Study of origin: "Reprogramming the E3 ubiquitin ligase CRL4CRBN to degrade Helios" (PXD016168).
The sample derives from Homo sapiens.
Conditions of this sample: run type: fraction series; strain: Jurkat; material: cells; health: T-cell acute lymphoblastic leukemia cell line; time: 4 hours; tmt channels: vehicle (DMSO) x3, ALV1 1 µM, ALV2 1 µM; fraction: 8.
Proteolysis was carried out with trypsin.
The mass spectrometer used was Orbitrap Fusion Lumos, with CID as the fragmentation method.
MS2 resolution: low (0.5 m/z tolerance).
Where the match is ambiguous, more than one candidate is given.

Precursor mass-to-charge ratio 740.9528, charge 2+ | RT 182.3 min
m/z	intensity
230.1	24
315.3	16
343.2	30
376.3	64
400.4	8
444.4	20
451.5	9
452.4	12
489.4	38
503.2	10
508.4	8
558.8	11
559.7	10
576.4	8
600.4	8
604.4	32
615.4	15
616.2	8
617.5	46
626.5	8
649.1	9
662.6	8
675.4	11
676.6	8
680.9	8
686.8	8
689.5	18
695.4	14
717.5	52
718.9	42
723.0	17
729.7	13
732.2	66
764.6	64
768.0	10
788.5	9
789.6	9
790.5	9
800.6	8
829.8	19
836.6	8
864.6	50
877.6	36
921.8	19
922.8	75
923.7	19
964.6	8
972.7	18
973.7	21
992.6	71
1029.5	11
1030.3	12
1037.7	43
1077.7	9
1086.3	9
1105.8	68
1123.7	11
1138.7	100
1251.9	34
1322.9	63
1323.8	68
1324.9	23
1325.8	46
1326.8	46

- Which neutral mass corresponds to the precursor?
  The m/z less the proton mass (1.00728), all multiplied by 2, is 1479.891 Da.

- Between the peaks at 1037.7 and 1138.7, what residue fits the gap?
  The match is threonine (T): gap 101.0, residue mass 101.0.

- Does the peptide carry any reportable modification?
  Yes, namely a TMT 6/10/11-plex tag on the N-terminus, carbamidomethylation on C3 and a TMT 6/10/11-plex tag on K8.

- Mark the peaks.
  376.3: y1 | 489.4: y2 | 617.5: y3 | 764.6: y4 | 877.6: y5 | 1037.7: y6 | 1138.7: y7 | 343.2: b1 | 444.4: b2 | 604.4: b3 | 717.5: b4 | 864.6: b5 | 992.6: b6 | 1105.8: b7 | 600.4: y3-NH3 | 315.3: a1 | 576.4: a3 | 689.5: a4 | 836.6: a5 | 964.6: a6 | 1077.7: a7 | 732.2: parent-H2O 2+

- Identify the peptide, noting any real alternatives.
  1. [TMT6plex]-LTC[Carbamidomethyl]LFQIK[TMT6plex] (prob. 0.99)

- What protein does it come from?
  Ubiquitin-protein ligase E3C (UBE3C, Q15386), residues 138 to 145.

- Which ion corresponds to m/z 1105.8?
  Identity of m/z 1105.8: b7 - the first 7 residues (LTCLFQI), charge 1+.

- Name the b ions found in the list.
  b1, b2, b3, b4, b5, b6 and b7.

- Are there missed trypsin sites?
  There are none.